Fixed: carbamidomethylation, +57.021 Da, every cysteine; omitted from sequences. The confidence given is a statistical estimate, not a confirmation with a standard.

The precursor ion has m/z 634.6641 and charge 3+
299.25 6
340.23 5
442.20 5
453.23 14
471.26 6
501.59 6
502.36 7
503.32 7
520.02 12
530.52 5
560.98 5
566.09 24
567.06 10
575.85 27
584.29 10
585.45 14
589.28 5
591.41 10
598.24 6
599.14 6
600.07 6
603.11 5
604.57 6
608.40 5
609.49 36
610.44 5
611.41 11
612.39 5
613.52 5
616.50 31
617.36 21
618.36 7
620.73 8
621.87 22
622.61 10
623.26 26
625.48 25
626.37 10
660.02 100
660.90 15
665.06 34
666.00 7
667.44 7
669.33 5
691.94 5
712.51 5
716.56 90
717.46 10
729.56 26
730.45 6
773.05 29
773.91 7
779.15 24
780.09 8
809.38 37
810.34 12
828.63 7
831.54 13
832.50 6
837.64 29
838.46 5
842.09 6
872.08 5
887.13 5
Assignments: y6 (591.41), y11 2+ (566.09), y12 2+ +S (609.49), y13 2+ +T (660.02), y14 2+ +I (716.56), y15 2+ +I (773.05), y16 2+ +E (837.64), y17 2+ +V (887.13), b4 (471.26), b5 +I (584.29), b11 2+ (620.73), b13 2+ +AA (691.94), b15 2+ +SS (779.15), b3-H2O (340.23), b6-H2O (667.44), y9 2+ or b4-H2O (453.23)
Suggested sequence: EVEIITSKPNEAASSQAK - 99%
Modifications: none
Chemical formula: C80H136N22O31
Error: -2.0 ppm
Explained intensity: 43%
Cleavages seen: 11 of 17

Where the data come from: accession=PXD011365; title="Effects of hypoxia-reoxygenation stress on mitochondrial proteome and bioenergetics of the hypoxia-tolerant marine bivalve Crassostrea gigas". Species sampled: Magallana gigas. Sample conditions: material: gill mitochondria; extract: phosphoprotein-enriched mitochondrial proteins. The proteins underwent trypsin digestion. Low-resolution MS/MS; allow 0.5 m/z on fragment masses.